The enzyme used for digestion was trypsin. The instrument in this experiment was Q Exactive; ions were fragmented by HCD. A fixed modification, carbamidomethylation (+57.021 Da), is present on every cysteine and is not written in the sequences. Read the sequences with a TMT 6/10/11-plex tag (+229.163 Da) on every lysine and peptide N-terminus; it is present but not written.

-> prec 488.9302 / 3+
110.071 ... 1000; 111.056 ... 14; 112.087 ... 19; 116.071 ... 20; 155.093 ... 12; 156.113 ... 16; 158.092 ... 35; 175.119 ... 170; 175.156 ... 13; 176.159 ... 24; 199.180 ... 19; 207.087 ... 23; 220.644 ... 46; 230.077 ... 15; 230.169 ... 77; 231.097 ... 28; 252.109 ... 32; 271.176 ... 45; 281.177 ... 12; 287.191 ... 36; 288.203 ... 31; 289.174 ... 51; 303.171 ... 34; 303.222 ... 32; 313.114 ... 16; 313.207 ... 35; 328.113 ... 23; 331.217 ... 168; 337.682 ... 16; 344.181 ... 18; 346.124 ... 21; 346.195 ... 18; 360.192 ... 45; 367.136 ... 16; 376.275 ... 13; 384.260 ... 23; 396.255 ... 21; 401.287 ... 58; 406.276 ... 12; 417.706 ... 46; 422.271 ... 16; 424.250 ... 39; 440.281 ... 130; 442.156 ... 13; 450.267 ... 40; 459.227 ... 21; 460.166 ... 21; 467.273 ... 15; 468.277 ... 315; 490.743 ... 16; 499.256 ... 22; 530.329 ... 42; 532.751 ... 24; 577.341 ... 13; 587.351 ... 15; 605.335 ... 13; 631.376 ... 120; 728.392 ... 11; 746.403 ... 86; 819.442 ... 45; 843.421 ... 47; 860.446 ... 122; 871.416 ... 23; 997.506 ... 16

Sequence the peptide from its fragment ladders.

Since the precursor at m/z 488.9302 has charge 3+, its neutral mass is 1463.769 Da.

The y series goes from the C-terminus, and its starting value is water plus a proton (19.018):
y1 175.119: +156.101 = R
y2 288.203: +113.084 = L/I
y3 401.287: +113.084 = L/I
y4 530.329: +129.042 = E
y5 631.376: +101.047 = T
y6 746.403: +115.027 = D
y7 860.446: +114.043 = N
y8 997.506: +137.060 = H
Final y -> MH+: 467.27 = a gap consistent with H + T, after taking off the terminal +229.16

Reading the b ions from the N-terminus, with a proton (1.007) as the start:
b1 331.217: +330.210 = T with the terminal +229.16
b2 468.277: +137.060 = H
b3 605.335: +137.058 = H

Sequence matched: THHNDTELIR (theoretical mass 1463.768 Da). The ladders do not distinguish L from I.

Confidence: high, 99%
Assignments:
  175.119 y1+
  288.203 y2+
  401.287 y3+
  530.329 y4+
  631.376 y5+
  746.403 y6+
  860.446 y7+
  997.506 y8+
  499.256 y8++
  331.217 b1+
  468.277 b2+
  605.335 b3+
  303.171 b3++
  360.192 b4++
  417.706 b5++
  532.751 b7++
  158.092 y1-NH3+
  271.176 y2-NH3+
  384.260 y3-NH3+
  728.392 y6-H2O+
  843.421 y7-NH3+
  490.743 y8-NH3++
  450.267 b2-H2O+
  459.227 b6-H2O++
  303.222 a1+
  440.281 a2+
  577.341 a3+
  230.077 internal-ND
  231.097 internal-TE
  252.109 internal-HN
  328.113 internal-DTE-H2O
  344.181 internal-TEL
  346.124 internal-DTE
  367.136 internal-HND
  460.166 internal-NDTE
  110.071 Imm-H
  112.087 Imm-R-NH3
  230.169 tag ion